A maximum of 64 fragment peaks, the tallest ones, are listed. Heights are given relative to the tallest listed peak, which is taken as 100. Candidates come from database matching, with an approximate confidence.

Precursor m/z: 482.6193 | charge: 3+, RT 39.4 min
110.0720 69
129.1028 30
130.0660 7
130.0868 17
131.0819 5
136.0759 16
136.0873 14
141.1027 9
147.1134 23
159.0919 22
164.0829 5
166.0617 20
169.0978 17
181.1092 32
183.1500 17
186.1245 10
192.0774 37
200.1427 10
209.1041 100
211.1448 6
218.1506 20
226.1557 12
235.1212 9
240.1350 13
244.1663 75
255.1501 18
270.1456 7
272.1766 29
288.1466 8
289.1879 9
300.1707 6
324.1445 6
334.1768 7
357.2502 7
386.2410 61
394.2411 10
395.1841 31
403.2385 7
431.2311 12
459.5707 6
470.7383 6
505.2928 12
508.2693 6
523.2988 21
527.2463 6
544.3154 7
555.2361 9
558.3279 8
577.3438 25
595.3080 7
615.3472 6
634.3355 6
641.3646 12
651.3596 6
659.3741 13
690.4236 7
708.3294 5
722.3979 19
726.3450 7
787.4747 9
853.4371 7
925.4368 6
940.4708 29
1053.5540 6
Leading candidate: ASTK[+57.0215]LTPIGYIPK
Confidence in the match: 0.55
Not ruled out: [+57.0215]-ASTKLTPIGYIPK (0.15)
Peak identities (first sequence):
m/z 244.1663: y2
m/z 129.1028: y1-H2O
m/z 577.3438: y5
m/z 147.1134: y1
m/z 130.0868: y1-NH3
m/z 136.0759: Imm-Y
m/z 659.3741: b6
m/z 641.3646: b6-H2O
m/z 226.1557: y2-H2O
m/z 431.2311: PIGY internal
m/z 394.2411: y7^2
m/z 787.4747: y7
m/z 558.3279: b5
m/z 690.4236: y6
m/z 334.1768: IGY internal
m/z 544.3154: PIGYI internal
m/z 357.2502: y3
m/z 131.0819: a2

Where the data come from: Species sampled: Homo sapiens. The digesting enzyme was trypsin. Which instrument and fragmentation? Q Exactive and HCD.